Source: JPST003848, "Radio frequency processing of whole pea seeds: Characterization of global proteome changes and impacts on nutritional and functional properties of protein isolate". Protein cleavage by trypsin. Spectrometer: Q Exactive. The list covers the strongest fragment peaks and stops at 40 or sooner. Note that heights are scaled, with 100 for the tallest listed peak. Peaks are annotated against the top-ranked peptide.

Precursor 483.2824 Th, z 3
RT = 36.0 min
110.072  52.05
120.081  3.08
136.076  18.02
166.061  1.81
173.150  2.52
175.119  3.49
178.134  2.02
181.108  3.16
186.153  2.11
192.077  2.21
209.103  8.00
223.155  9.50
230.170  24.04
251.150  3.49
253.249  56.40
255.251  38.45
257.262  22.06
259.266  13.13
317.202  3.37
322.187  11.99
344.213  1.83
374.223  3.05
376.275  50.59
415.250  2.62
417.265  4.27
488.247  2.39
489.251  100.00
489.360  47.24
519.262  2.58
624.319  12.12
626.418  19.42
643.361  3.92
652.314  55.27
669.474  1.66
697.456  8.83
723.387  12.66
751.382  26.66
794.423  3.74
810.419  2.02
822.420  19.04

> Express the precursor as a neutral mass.
A neutral mass of 1446.825 Da follows from (m/z − 1.00728) × 3.

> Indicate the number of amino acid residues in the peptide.
9 residues long.

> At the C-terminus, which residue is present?
Lysine, K.

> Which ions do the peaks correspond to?
y1 376.275
y2 489.360
y3 626.418
y4 697.456
b1 317.202
b2 374.223
b3 489.251
b4 652.314
b5 751.382
b6 822.420
a4 624.319
a5 723.387
a6 794.423
int(AH-CO) 181.108
int(AH) 209.103
int(HI-CO) 223.155
int(HI) 251.150
int(AHI) 322.187
immonium H 110.072
immonium Y 136.076
tag ion 230.170

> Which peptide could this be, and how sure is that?
(+229.16)-SGDYVAHIK(+229.16) (prob. 99%)